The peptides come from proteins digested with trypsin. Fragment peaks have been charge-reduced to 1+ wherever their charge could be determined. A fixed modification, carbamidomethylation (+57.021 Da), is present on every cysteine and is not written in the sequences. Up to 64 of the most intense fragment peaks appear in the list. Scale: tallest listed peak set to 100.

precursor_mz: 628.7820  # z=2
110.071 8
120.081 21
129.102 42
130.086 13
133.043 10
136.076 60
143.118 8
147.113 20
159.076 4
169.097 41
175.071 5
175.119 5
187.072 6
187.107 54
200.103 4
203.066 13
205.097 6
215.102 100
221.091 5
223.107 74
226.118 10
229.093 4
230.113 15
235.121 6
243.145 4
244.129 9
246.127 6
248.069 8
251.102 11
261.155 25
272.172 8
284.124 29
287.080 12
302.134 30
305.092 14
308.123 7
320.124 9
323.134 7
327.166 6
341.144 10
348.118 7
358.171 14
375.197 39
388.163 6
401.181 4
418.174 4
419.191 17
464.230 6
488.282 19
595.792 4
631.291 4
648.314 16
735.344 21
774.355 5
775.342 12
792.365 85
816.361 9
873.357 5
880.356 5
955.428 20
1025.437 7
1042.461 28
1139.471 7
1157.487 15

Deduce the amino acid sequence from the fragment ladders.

Precursor record: m/z 628.7820 | charge 2+ | neutral mass 1255.549 Da.

With water plus a proton (19.018) as the starting point, the y ladder from the C-terminus reads:
y1 147.113: +128.095 = K
y2 261.155: +114.042 = N
y3 375.197: +114.042 = N
y4 488.282: +113.085 = L/I
y5 648.314: +160.032 = C(+57.02)
y6 735.344: +87.030 = S
y7 792.365: +57.021 = G
y8 955.428: +163.063 = Y
y9 1042.461: +87.033 = S
y10 1157.487: +115.026 = D
From the last y ion to the intact peptide (MH+): 99.07 = V

b series (read from the N-terminus; start 1.007, a proton):
b2 215.102: +214.095 = a gap consistent with D + V
b3 302.134: +87.032 = S

VDSYGSCLNNK is the matched peptide, and its calculated mass is 1255.550 Da. The steps do not tell L from I, so the letters chosen there are not shown by the ladders.

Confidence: very high
Ion assignments:
129.102  y1-H2O
130.086  y1-NH3
133.043  imm(C(cam))
136.076  imm(Y)
147.113  y1
175.071  int. DS-CO
187.107  a2
203.066  int. DS
215.102  b2
221.091  int. YG
223.107  int. SY-CO
229.093  int. NN
243.145  y2-H2O
244.129  y2-NH3
248.069  int. SC
251.102  int. SY
261.155  y2
284.124  b3-H2O
287.080  int. GSC-H2O
302.134  b3
305.092  int. GSC
308.123  int. SYG
358.171  y3-NH3
375.197  y3
388.163  int. CLN
418.174  int. GSCL
488.282  y4
631.291  y5-NH3
648.314  y5
735.344  y6
774.355  y7-H2O
775.342  y7-NH3
792.365  y7
955.428  y8
1025.437  y9-NH3
1042.461  y9
1139.471  y10-H2O
1157.487  y10